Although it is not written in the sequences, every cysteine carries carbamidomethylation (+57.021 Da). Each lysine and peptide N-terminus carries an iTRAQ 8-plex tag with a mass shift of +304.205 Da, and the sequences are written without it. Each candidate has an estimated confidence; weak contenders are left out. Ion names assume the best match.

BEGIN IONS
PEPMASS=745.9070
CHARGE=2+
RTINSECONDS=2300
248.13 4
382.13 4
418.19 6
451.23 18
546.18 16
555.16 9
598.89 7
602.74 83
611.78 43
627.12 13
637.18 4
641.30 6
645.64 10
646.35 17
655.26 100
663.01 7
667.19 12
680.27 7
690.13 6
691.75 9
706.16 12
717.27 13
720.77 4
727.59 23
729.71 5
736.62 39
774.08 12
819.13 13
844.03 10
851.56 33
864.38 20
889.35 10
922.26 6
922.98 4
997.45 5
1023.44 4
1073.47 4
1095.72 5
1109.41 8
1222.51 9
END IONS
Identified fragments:
ion	m/z
precursor-H2O 2+	736.62
b5	864.38
y6	627.12
b4	717.27
y7	774.08
b9	1222.51
b8	1109.41
b1	418.19
y10	1073.47
y3	382.13
Peptide candidates:
- IEGIFSGTLSY	almost certain
Formula: C62[13C]7H107N14[15N]O21; Calculated mass: 1489.7971 Da; Explained intensity: 21%; Bond coverage: 5 of 10; Protein: Homoserine dehydrogenase (HOM6, P31116); Position in protein: 169-179; Organism: Saccharomyces cerevisiae; Peptide ends: one end was not made by the enzyme; Order not fixed by the main ion series: E2-I4, S6-T8, S10-Y11

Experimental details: The biological source of the sample is Saccharomyces cerevisiae. The study presents a quality control platform for isobaric-tag (TMTpro) quantification built on a Triple Knock-Out yeast digest standard, in which knockout channels reveal ratio compression from ion interference. Labelled standard digests are acquired with different acquisition methods to compare interference and instrument performance. Digestion enzyme: trypsin. Peptide fragmentation: CID. The fragment scans are low resolution (about ±0.5 m/z).